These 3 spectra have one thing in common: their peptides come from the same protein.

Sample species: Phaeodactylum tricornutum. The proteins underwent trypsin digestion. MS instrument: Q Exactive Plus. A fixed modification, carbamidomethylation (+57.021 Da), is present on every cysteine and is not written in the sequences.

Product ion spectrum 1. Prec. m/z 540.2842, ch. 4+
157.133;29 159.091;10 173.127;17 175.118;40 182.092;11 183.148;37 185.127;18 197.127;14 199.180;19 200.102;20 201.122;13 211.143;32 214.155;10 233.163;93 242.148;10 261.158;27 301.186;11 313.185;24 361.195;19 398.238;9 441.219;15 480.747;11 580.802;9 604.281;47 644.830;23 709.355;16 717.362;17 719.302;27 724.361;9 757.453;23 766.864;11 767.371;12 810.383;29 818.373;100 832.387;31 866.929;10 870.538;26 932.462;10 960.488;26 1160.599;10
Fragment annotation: {"y1": 175.118, "y3": 441.219, "y4": 604.281, "y5": 717.362, "y6": 832.387, "y7": 960.488, "y7++": 480.747, "y9": 1160.599, "y9++": 580.802, "y11++": 644.830, "y12++": 709.355, "y13++": 766.864, "y14++": 810.383, "y15++": 866.929, "b2": 185.127, "b3": 313.185, "a2": 157.133, "y13++ isotope": 767.371}
Match: LAQLLSDEGASIKDIYHER [high, 99%]

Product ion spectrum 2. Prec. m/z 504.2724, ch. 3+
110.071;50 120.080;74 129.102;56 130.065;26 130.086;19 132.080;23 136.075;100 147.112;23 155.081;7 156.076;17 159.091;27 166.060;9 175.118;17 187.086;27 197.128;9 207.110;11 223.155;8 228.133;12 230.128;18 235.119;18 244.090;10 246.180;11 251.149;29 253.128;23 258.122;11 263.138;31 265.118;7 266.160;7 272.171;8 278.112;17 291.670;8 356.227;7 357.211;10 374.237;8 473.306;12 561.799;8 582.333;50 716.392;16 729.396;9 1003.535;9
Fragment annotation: {"y1": 147.112, "y2": 246.180, "y3": 374.237, "y4": 473.306, "y6": 716.392, "y9": 1003.535, "b2": 258.122, "y1-H2O": 129.102, "y1-NH3": 130.086, "y3-H2O": 356.227, "y3-NH3": 357.211, "y10-H2O++": 561.799, "a2": 230.128, "imm. H": 110.071, "imm. W": 159.091}
Match: AWLHTSVDQVQVK [high, 99%]

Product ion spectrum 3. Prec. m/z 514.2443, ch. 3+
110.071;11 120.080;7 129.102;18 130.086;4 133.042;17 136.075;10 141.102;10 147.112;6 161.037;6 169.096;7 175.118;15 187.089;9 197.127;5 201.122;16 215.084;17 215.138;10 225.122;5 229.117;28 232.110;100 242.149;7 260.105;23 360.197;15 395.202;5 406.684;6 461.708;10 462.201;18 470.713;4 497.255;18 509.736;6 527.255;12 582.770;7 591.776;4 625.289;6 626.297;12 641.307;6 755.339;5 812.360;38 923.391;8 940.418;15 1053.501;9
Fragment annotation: {"y1": 175.118, "y3": 360.197, "y4": 497.255, "y5": 626.297, "y6": 755.339, "y7": 812.360, "y7++": 406.684, "y8": 940.418, "y8++": 470.713, "y9": 1053.501, "y9++": 527.255, "y10++": 591.776, "y11++": 641.307, "b2": 260.105, "y8-NH3": 923.391, "y8-H2O++": 461.708, "y8-NH3++": 462.201, "y10-H2O++": 582.770, "a1": 133.042, "a2": 232.110, "internal VE-CO": 201.122, "internal VE": 229.117, "internal LQ": 242.149, "imm. H": 110.071}
Match: CVVELQGEEHGQR [high, 99%]

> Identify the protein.
Tryptophan synthase beta chain-like PALP domain-containing protein (PTTT1_LOCUS53024, A0A8J9SHD0).

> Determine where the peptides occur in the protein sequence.
LAQLLSDEGASIKDIYHER (235-253), AWLHTSVDQVQVK (254-266), CVVELQGEEHGQR (267-279).

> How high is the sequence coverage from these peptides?
They cover 15% of the protein, 45 of its 297 residues.